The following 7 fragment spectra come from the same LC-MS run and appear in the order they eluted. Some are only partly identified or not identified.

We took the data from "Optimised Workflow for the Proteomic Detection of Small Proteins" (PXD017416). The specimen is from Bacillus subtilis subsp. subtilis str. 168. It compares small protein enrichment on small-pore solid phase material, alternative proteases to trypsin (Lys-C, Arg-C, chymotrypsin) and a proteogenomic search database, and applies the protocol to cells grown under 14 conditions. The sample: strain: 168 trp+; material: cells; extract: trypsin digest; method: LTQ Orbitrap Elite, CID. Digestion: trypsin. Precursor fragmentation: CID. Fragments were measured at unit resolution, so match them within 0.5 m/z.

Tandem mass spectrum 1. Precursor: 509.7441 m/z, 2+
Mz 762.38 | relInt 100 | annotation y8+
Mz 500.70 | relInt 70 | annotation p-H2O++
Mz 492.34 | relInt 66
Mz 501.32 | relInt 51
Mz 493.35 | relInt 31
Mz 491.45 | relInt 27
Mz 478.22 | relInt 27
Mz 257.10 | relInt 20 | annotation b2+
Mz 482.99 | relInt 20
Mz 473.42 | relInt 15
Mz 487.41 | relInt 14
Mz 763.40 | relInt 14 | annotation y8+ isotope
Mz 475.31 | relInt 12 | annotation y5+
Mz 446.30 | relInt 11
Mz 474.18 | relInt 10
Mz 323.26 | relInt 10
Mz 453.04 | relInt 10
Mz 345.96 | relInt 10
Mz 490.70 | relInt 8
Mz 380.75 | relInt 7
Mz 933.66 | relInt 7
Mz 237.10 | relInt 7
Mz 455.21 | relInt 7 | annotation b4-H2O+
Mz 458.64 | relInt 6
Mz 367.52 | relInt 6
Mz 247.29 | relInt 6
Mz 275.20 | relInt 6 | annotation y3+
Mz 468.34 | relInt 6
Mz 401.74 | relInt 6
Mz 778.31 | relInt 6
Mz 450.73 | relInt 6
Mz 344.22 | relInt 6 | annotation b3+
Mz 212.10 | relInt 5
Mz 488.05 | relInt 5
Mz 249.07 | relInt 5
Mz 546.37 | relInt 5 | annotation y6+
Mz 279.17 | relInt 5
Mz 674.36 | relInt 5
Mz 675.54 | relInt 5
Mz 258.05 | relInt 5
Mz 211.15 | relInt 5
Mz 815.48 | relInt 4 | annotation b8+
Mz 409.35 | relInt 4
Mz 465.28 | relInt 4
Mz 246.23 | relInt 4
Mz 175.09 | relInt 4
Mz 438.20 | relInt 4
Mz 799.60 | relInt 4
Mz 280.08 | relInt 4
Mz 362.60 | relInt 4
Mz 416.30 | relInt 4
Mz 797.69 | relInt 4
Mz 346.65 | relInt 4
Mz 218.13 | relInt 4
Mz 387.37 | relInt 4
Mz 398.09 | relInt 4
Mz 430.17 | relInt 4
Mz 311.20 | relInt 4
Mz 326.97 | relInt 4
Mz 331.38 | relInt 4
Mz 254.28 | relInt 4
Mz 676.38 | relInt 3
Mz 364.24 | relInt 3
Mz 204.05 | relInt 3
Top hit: [Carbamidomethyl]-AQSEAEAAGK
Certainty: likely

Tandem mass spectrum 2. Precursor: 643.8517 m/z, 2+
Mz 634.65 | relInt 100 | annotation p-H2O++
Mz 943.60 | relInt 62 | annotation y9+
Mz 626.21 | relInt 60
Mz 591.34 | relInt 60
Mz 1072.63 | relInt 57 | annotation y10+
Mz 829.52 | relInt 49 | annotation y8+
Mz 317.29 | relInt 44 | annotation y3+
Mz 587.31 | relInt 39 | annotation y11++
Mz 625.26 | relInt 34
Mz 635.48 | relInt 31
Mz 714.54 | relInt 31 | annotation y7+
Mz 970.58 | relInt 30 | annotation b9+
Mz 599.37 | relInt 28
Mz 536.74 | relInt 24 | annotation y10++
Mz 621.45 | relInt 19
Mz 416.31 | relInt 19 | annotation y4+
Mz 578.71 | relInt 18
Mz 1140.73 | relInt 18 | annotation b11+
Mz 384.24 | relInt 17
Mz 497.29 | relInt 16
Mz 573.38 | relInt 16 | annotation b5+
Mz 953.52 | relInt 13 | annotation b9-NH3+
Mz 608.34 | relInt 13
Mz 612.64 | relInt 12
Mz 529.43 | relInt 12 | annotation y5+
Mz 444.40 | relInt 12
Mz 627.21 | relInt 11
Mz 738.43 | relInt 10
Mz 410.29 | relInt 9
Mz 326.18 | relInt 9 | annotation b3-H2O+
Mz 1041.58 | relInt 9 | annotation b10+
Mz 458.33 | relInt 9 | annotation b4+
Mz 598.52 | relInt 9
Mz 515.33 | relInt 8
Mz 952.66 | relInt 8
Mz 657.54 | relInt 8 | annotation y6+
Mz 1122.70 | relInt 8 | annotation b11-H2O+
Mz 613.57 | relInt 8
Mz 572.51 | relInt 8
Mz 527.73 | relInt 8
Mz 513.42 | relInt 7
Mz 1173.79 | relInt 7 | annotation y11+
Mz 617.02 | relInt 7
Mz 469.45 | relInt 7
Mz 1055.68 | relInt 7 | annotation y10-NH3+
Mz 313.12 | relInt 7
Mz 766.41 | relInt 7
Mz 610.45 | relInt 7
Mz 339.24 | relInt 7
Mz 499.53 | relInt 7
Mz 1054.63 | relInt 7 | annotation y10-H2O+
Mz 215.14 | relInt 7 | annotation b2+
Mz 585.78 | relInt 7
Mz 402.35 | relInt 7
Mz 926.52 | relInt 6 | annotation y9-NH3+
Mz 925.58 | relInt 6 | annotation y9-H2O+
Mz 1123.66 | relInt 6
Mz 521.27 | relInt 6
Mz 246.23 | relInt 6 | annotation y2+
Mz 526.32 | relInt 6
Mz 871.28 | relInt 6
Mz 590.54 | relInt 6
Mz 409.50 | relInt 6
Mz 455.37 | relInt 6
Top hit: ITENN[Deamidated]GQLVAVK
Certainty: near certain
Source protein: DNA gyrase subunit A (gyrA, P05653); Residues: 743-754; Taxon: Bacillus subtilis

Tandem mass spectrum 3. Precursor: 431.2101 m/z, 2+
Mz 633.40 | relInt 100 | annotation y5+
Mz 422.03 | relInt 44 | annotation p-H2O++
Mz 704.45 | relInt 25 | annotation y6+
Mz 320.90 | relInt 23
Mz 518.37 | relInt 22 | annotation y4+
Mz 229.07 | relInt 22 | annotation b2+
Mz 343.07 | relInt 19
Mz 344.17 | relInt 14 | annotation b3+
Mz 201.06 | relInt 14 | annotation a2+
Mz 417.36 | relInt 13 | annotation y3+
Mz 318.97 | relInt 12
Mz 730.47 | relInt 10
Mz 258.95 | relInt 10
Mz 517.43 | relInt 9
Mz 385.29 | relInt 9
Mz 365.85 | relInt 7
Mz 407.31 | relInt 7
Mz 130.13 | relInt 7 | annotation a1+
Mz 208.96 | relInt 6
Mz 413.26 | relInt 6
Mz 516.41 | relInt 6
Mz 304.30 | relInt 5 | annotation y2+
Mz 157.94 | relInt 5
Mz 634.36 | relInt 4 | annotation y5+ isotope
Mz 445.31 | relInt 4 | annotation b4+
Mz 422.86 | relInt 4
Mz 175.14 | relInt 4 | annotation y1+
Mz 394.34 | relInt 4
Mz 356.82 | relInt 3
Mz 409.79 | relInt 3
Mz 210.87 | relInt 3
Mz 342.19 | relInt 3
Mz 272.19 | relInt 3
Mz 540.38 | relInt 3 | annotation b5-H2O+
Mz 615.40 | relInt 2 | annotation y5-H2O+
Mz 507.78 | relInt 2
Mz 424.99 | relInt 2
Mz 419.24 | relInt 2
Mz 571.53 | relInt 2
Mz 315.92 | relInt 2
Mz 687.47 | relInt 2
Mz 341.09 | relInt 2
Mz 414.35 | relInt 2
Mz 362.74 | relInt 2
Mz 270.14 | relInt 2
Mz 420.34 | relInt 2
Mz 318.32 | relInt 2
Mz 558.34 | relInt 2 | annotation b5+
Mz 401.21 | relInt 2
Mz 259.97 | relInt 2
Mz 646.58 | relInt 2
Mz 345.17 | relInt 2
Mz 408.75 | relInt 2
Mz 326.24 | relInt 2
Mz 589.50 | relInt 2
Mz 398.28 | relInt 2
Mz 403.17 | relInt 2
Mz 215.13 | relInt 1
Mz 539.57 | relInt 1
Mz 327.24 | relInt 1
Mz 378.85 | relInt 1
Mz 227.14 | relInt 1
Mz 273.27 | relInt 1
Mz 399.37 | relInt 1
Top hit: [Delta:H(2)C(2)]-MADTLER
Certainty: likely

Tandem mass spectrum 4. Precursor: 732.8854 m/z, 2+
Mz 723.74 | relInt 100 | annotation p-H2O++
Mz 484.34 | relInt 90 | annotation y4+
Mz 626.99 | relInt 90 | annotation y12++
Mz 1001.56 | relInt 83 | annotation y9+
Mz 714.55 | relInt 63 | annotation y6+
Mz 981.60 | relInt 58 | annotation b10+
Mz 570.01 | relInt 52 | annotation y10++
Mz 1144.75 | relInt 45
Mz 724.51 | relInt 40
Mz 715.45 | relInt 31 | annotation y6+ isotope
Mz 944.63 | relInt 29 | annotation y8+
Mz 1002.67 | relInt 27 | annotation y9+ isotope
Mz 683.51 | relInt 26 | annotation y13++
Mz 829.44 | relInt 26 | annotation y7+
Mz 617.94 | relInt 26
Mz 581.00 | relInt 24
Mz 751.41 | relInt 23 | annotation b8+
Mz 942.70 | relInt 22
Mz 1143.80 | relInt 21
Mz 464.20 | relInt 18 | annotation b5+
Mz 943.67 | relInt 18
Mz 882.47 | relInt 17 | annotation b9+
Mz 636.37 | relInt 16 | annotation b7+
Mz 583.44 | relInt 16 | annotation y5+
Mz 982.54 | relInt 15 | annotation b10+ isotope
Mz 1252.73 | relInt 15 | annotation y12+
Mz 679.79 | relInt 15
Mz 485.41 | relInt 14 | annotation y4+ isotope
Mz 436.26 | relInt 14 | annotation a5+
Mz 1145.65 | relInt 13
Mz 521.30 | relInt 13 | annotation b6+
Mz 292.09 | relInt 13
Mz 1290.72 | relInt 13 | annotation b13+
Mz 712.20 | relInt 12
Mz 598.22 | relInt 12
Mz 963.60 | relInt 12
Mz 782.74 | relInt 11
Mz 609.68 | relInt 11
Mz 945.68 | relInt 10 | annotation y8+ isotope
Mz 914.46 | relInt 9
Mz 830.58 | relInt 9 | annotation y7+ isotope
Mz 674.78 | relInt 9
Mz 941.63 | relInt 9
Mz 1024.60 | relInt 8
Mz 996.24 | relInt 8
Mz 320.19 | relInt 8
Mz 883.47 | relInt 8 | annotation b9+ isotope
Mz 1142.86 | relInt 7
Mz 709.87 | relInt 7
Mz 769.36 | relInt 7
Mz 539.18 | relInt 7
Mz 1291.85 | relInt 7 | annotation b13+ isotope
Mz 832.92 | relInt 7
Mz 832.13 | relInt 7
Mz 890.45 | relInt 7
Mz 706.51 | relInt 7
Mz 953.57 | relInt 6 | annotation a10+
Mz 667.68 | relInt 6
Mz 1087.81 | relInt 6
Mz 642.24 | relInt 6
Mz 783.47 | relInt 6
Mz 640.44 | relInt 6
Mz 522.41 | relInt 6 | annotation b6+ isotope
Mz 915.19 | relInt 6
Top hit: VLGGHGDDMVPLVR
Certainty: near certain
Source protein: Malate dehydrogenase (mdh, P49814); Residues: 176-189; Taxon: Bacillus subtilis; Cleavage: one end was not made by the enzyme

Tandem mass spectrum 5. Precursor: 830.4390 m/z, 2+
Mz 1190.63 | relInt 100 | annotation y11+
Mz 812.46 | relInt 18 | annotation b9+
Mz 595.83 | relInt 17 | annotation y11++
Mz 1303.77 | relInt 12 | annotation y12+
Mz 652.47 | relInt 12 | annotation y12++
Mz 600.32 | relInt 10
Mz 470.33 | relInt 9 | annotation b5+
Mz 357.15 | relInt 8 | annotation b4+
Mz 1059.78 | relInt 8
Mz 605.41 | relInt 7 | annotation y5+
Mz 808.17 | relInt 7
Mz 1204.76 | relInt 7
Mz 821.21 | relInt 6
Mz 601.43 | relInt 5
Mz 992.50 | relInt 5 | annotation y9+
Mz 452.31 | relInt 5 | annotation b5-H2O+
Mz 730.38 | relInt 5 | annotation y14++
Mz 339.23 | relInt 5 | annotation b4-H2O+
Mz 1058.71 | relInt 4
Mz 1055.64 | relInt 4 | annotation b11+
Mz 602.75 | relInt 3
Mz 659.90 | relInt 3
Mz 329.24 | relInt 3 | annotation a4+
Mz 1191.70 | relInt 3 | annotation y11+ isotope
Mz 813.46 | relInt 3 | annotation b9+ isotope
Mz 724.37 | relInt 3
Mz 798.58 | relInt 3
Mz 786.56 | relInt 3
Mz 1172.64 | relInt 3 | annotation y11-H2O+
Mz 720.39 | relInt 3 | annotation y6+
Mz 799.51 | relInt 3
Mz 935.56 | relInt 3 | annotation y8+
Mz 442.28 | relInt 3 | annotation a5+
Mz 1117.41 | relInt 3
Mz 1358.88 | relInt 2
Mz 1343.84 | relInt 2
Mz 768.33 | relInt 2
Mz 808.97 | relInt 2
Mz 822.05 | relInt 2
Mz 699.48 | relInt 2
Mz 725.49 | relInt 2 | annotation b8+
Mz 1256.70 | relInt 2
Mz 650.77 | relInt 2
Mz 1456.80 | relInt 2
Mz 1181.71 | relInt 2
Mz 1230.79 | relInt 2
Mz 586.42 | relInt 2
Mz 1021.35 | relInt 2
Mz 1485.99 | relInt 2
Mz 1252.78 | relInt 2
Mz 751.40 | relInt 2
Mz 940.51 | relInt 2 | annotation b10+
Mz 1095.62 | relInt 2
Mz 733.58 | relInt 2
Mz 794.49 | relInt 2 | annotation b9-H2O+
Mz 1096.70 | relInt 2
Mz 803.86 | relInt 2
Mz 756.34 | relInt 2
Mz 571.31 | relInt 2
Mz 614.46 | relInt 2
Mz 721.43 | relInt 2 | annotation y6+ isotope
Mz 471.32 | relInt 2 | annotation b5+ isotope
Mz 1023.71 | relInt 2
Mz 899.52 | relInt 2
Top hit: SIGVIPTGSQDPYGLR
Certainty: near certain
Source protein: Glycine--tRNA ligase beta subunit (glyS, P54381); Residues: 466-481; Taxon: Bacillus subtilis; Cleavage: one end was not made by the enzyme

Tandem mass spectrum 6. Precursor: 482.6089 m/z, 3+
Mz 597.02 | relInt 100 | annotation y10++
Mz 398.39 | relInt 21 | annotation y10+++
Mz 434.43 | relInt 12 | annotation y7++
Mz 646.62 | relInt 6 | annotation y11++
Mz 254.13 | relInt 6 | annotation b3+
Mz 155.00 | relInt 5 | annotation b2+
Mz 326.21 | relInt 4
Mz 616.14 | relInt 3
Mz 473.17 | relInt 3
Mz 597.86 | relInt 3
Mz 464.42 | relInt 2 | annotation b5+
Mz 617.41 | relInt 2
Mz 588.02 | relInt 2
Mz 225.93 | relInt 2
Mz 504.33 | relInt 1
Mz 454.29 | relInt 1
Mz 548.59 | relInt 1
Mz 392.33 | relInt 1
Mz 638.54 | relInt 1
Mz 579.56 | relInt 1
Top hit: [Delta:H(2)C(2)]-AGVPIDIHLTLDR
Certainty: very likely
Source protein: Probable 6-phospho-beta-glucosidase (licH, P46320); Residues: 62-74; Taxon: Bacillus subtilis

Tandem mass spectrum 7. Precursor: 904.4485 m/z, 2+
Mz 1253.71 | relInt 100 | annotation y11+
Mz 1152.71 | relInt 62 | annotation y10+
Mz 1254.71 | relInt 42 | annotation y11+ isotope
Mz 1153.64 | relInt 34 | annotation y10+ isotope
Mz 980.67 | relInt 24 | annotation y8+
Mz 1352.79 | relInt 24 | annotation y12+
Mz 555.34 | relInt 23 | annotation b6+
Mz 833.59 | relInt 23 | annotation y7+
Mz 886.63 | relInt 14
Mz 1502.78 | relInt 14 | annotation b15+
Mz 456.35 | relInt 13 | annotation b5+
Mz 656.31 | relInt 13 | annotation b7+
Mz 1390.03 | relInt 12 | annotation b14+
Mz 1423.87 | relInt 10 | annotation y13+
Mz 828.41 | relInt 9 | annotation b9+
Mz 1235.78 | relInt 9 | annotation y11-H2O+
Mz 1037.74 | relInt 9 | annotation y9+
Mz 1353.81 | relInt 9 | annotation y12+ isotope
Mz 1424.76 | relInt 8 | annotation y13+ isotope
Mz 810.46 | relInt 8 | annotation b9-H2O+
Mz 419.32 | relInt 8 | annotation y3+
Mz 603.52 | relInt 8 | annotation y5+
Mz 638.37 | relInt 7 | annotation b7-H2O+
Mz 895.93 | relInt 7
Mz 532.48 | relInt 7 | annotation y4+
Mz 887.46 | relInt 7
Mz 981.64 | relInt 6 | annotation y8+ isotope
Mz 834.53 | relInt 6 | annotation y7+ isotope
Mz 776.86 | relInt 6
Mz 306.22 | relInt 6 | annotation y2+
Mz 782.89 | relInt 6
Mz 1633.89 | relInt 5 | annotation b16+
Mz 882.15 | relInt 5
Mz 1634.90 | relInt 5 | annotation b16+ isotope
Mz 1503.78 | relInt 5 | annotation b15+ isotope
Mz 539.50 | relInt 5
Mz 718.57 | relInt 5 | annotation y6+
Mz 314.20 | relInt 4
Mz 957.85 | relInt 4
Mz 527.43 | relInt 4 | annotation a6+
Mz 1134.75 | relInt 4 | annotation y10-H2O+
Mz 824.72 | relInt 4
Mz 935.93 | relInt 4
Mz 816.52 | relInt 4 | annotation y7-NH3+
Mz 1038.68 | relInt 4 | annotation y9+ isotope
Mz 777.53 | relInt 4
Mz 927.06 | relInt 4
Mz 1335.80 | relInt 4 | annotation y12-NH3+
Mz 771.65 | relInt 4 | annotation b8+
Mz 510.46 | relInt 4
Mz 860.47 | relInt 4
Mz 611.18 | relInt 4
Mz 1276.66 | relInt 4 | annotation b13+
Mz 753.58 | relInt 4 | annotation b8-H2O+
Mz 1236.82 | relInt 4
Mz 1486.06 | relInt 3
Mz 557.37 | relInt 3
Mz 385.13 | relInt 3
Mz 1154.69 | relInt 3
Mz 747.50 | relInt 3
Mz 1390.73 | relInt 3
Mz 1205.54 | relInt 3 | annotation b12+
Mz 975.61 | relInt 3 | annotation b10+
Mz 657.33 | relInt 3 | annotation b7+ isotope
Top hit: AALEAVTN[Deamidated]GFDDALIMR
Certainty: near certain
Source protein: Probable N-acetyl-LL-diaminopimelate aminotransferase (dapX, P16524); Residues: 271-287; Taxon: Bacillus subtilis